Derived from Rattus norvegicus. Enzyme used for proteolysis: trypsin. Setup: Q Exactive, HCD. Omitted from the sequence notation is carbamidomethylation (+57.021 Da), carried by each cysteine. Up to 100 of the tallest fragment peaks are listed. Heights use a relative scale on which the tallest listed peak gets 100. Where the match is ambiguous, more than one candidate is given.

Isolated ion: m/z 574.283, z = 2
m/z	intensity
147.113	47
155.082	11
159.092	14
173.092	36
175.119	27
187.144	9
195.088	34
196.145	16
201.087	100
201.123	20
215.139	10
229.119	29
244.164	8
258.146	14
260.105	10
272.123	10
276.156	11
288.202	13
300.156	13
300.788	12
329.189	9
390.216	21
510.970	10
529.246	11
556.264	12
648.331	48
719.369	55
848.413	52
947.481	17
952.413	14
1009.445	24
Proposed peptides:
  AEVEAGSSELR, firm
Formula: C46H78N14O20 | Theoretical neutral mass: 1146.5517 Da | Precursor neutral mass: 1146.551 Da
Fragment ions:
a2	173.09
y1	175.12
b2	201.09
int EV-CO	201.12
int EV	229.12
y2	288.20
b3	300.16
y6	648.33
y7	719.37
y8	848.41
y9	947.48